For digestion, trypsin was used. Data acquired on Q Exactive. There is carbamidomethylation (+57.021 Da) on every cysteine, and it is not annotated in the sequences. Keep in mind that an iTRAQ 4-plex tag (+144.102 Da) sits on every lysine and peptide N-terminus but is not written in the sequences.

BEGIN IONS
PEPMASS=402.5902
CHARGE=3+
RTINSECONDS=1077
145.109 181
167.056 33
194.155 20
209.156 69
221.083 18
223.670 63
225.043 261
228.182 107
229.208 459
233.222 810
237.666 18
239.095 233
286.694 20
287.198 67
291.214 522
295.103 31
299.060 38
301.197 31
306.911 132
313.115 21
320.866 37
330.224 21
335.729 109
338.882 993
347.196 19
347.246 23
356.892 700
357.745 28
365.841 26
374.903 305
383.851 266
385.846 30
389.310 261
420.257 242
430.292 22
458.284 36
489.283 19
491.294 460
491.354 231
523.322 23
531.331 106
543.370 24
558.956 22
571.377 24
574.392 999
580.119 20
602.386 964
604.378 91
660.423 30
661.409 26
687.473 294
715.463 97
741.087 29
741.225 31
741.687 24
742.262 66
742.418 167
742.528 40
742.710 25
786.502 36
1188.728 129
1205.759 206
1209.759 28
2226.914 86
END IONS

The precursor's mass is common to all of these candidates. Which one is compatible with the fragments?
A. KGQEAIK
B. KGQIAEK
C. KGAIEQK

B fits best. The b and y ion matches total 6 for A, 10 for B and 5 for C.

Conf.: firm, 99%
Marked peaks:
ion	m/z
y1	291.214
y2	420.257
y3	491.294
y4	604.378
b1(2+)	209.156
b2(2+)	237.666
b3	602.386
b4	715.463
b5	786.502
b6(2+)	458.284
a1	389.310
a3	574.392
a4	687.473
precursor	1205.759
whole tag	145.109